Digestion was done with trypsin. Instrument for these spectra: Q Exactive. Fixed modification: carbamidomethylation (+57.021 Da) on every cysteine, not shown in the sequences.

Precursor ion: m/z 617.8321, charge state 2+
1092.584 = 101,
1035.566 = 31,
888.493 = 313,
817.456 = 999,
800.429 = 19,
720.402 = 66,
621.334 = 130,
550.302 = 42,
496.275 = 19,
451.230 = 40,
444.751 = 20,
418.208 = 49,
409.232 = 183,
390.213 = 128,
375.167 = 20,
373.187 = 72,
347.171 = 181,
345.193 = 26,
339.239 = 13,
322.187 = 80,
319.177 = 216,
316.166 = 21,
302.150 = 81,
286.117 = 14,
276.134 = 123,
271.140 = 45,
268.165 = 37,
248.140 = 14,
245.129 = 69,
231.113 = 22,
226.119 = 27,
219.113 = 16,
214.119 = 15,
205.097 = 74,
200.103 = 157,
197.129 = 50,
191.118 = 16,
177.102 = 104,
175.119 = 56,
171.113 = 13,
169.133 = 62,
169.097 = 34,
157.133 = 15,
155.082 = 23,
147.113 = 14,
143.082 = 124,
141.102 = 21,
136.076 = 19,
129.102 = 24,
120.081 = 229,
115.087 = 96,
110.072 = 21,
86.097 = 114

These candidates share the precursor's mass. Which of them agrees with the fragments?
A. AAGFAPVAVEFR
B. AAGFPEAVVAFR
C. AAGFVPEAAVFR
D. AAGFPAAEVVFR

Candidate A, AAGFAPVAVEFR.

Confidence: 99%
Annotation:
y(1) +R: 175.119
y(2) +F: 322.187
y(3) +E: 451.230
y(4) +V: 550.302
y(5) +A: 621.334
y(6) +V: 720.402
y(7) +P: 817.456
y(7)++: 409.232
y(8) +A: 888.493
y(8)++: 444.751
y(9) +F: 1035.566
y(10) +G: 1092.584
b(2) +AA: 143.082
b(3) +G: 200.103
b(4) +F: 347.171
b(5) +A: 418.208
y(7)-NH3: 800.429
a(2): 115.087
a(4): 319.177
a(5): 390.213
int. AP-CO: 141.102
int. AP: 169.097
int. PV-CO: 169.133
int. VA: 171.113
int. GF-CO: 177.102
int. FA-CO: 191.118
int. PV: 197.129
int. GF: 205.097
int. FA: 219.113
int. APV: 268.165
int. AGF: 276.134
int. FAP: 316.166
int. GFAP: 373.187
int. PVAVE: 496.275
Imm-F: 120.081